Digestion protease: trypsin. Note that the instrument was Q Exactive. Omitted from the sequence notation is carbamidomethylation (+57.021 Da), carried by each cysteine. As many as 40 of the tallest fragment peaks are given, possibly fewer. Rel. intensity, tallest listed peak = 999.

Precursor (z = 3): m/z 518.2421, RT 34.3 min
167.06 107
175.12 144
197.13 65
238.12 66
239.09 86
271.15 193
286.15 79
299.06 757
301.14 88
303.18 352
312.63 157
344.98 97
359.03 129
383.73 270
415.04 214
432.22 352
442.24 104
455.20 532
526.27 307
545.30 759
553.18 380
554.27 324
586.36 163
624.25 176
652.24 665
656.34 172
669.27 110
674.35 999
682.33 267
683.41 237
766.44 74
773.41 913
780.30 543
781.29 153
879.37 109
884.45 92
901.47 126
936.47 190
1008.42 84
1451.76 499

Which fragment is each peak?
m/z 175.12: y(1)
m/z 271.15: b(2)
m/z 286.15: y(2)-17
m/z 303.18: y(2)
m/z 432.22: y(3)
m/z 442.24: y(7)-18(2+)
m/z 455.20: b(4)-98
m/z 545.30: y(4)
m/z 553.18: b(4)
m/z 554.27: b(5)-98
m/z 624.25: a(5)
m/z 652.24: b(5)
m/z 656.34: y(5)-18
m/z 674.35: y(5)
m/z 682.33: b(6)-98
m/z 773.41: y(6)
m/z 780.30: b(6)
m/z 879.37: b(7)
m/z 884.45: y(7)-17
m/z 901.47: y(7)
m/z 1008.42: b(8)

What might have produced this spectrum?
RNS(ph)DVQVEIEQR
Assignment confidence: 0.99

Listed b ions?
b2, b4, b5, b6, b7 and b8.

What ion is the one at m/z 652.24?
The signal at m/z 652.24 corresponds to b(5), namely the first 5 residues (RNSDV), charge 1+.

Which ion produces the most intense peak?
The signal at m/z 674.35 corresponds to y(5), namely the last 5 residues (EIEQR), charge 1+.

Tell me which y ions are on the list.
y1, y2, y3, y4, y5, y6 and y7.